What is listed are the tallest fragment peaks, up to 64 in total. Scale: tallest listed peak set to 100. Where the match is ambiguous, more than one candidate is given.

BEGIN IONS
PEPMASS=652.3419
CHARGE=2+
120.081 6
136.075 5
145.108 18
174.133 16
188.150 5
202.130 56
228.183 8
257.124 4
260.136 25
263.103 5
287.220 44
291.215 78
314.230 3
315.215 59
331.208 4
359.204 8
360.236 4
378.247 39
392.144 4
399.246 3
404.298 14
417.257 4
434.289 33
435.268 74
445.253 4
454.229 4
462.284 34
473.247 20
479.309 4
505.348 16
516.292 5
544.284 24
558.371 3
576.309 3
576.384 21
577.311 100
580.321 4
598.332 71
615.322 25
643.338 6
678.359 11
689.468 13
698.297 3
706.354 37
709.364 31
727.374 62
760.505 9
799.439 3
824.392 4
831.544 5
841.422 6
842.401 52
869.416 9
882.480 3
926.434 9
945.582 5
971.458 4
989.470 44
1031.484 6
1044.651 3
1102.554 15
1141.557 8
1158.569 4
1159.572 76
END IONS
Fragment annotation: y1 = 291.215, y2 = 378.247, y3 = 435.268, y4 = 598.332, y5 = 727.374, y6 = 842.401, y7 = 989.470, y8 = 1102.554, b1 = 202.130, b2 = 315.215, b3 = 462.284, b4 = 577.311, b5 = 706.354, b6 = 869.416, b7 = 926.434, y2-H2O = 360.236, y3-H2O = 417.257, y4-H2O = 580.321, y5-H2O = 709.364, y6-H2O = 824.392, y7-H2O = 971.458, a2 = 287.220, a3 = 434.289, a5 = 678.359, a6 = 841.422, precursor-H2O++ = 643.338, internal FD = 263.103, internal FDE = 392.144, imm F = 120.081, imm Y = 136.075, tag ion = 145.108
Leading candidate: (itraq4)-GLFDEYGSK(itraq4)
Estimated confidence: 99%
Elemental formula: C54[13C]6H90N12[15N]2O18; Calculated mass: 1302.6700 Da; Explained intensity: 72%; Bond coverage: 8 of 8; Species: Mus musculus

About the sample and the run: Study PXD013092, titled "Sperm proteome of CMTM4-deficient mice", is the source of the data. In terms of species, the sample is from Mus musculus. The sample: material: sperm; itraq mix: Cmtm4 knockout and wild type. The protease here was trypsin. MS used: Q Exactive.